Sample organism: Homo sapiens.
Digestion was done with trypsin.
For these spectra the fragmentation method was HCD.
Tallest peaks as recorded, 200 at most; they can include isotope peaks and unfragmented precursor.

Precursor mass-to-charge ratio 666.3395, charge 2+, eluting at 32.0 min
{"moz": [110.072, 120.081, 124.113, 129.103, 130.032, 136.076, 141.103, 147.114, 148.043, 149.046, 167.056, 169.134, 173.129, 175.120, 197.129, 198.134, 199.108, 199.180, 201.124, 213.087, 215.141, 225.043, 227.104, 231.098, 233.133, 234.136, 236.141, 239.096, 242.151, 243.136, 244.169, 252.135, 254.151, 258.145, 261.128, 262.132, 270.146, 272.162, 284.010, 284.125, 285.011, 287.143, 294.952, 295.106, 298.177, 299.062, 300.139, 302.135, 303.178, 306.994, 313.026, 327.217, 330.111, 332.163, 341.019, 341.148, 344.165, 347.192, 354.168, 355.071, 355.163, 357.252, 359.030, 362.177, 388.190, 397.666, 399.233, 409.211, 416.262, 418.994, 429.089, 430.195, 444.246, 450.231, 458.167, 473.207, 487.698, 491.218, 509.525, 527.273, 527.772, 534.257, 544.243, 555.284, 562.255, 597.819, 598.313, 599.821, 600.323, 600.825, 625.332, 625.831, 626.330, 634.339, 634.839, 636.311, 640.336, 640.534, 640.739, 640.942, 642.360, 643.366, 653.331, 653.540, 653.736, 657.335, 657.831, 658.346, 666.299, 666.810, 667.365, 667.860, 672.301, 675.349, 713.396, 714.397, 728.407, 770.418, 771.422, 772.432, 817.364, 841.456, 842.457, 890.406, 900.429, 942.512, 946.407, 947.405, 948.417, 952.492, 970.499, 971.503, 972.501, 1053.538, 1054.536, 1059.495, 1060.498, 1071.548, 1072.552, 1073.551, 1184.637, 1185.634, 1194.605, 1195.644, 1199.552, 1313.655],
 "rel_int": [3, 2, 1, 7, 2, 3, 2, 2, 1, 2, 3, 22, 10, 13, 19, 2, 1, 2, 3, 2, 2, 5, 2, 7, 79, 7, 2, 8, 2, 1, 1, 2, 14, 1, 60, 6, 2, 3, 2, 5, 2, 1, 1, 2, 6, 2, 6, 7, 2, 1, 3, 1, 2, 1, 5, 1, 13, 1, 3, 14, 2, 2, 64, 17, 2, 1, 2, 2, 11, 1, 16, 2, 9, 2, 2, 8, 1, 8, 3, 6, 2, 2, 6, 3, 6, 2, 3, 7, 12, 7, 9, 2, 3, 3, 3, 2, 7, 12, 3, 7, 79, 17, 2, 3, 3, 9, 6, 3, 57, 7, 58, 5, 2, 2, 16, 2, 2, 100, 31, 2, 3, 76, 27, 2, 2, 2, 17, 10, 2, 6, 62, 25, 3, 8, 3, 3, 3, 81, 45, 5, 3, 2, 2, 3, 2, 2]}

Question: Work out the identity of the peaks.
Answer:
y1	175.12
y2	303.18
y3	416.26
y5	642.36
y6	713.40
y7	770.42
y8	841.46
y9	970.50
y10	1071.55
y11	1184.64
b2	261.13
b3	362.18
b4	491.22
b5	562.26
y3-NH3	399.23
y5-NH3	625.33
y9-H2O	952.49
y10-H2O	1053.54
y10-H2O++	527.27
b2-CH4SO	197.13
b3-CH4SO	298.18
b3-H2O	344.17
b4-H2O	473.21
b5-H2O	544.24
b7-H2O	672.30
a2	233.13
parent-CH4SO++	634.34
parent-H2O++	657.34
int. PE-CO	199.11
int. TE-H2O	213.09
int. LT	215.14
int. PE	227.10
int. TE	231.10
int. LQ	242.15
int. EL	243.14
int. TEA-H2O	284.13
int. TEA	302.14
int. GAPE	355.16
b2-CH4SO isotope	198.13
a2 isotope	234.14
b2 isotope	262.13
y10-H2O++ isotope	527.77
y5-NH3 isotope	626.33
parent-CH4SO++ isotope	634.84
y5 isotope	643.37
parent-H2O++ isotope	657.83
y6 isotope	714.40
y7 isotope	771.42
y8 isotope	842.46
y9 isotope	971.50
y9 2nd isotope	972.50
y10-H2O isotope	1054.54
y10 isotope	1072.55
y10 2nd isotope	1073.55
y11 isotope	1185.63

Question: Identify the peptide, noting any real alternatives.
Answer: M(+15.99)LTEAGAPELQR (high, 99%)

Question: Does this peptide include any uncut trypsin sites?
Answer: No site was missed.

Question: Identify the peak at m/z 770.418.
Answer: Ion y7 is the peak at m/z 770.418: the last 7 residues (GAPELQR), charge 1+.

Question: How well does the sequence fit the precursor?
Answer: Calc. m/z 666.3348, error +7.0 ppm.

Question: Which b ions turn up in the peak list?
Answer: b2, b3, b4 and b5.